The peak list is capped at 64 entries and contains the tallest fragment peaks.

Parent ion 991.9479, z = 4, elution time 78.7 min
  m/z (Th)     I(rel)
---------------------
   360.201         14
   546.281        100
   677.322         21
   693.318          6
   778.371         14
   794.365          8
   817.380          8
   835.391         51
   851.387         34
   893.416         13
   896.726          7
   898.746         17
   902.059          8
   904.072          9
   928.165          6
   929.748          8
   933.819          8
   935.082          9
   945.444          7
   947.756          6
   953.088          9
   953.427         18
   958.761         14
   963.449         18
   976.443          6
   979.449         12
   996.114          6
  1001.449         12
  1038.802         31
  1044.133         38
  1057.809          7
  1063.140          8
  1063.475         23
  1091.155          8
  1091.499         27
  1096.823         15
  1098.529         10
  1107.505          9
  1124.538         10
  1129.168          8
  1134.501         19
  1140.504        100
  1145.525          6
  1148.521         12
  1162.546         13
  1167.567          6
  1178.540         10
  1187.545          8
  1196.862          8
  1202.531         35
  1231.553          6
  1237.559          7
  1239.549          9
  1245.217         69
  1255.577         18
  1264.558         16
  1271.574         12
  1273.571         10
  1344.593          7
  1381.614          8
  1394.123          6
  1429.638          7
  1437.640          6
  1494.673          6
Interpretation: VSAPPGSSAQQNMPPQMM[Oxidation]GGPIQASAEVAQQGTMWQGR with a calcium ion in place of two protons (+37.947 Da); the site is not settled (0.15); VSAPPGSSAQQNMPPQM[Oxidation]MGGPIQASAEVAQQGTMWQGR with a calcium ion in place of two protons (+37.947 Da) (unlocalised) (0.15); VSAPPGSSAQQNM[Oxidation]PPQMMGGPIQASAEVAQQGTMWQGR, carrying a calcium ion in place of two protons (+37.947 Da) at an undetermined site (0.05); other (0.65)
The fragments leave the site open.
Peak annotations under the best match: 360.201 is y3; 546.281 is y4; 677.322 is y5; 778.371 is y6; 817.380 is y7-H2O; 835.391 is y7; 945.444 is y8-H2O; 963.449 is y8; 1107.505 is b12-NH3; 1124.538 is b12; 1145.525 is y10-NH3; 1162.546 is y10; 1237.559 is b13-H2O; 1255.577 is b13

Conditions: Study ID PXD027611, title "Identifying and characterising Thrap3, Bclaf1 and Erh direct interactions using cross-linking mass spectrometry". Material from Mus musculus was analysed. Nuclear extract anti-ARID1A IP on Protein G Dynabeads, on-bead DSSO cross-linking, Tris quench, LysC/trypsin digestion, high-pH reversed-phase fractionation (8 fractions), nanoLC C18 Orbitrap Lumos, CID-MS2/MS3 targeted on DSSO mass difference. Digestion: trypsin. Note that the data were acquired on Orbitrap Fusion Lumos with CID fragmentation.